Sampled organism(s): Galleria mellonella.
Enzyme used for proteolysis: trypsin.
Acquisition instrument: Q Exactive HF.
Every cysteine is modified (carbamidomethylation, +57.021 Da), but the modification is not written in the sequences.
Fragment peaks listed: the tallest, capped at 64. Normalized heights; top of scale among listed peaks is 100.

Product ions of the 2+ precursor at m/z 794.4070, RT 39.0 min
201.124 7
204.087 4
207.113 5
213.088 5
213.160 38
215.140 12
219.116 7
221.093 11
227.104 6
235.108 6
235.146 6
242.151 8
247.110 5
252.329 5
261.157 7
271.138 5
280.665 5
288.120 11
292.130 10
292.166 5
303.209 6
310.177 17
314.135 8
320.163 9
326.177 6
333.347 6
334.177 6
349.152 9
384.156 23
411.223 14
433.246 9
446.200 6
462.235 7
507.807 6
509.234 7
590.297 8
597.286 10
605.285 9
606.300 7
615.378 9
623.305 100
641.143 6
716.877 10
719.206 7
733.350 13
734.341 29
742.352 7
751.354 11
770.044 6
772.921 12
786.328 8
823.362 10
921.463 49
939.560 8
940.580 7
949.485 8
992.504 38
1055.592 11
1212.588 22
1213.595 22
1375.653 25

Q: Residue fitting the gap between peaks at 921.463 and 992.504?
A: Measured gap 71.041 versus residue mass 71.037: a match to alanine (A).

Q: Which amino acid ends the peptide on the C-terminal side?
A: Lysine (K)

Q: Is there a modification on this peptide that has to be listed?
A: The answer is no.

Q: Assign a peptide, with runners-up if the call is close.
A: LVYGYAGIQPDTYK (99%)

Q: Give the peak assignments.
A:
310.177  y2
411.223  y3
623.305  y5
751.354  y6
921.463  y8
992.504  y9
1212.588  y11
1375.653  y12
213.160  b2
433.246  b4
292.166  y2-H2O
605.285  y5-H2O
733.350  y6-H2O
734.341  y6-NH3
207.113  int(YA-CO)
213.088  int(PD)
221.093  int(YG)
235.108  int(YA)
242.151  int(IQ)
292.130  int(GYA)
314.135  int(PDT)
320.163  int(VYG)
349.152  int(GYAG)
384.156  int(YGY)
1213.595  y11 isotope

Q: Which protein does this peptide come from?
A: Chitinase-like protein EN03 isoform X1 (LOC113519442, A0A6J1X3D8), residues 64 to 77 (other genes whose proteins hold it: 1).

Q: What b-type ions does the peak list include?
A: b2 and b4.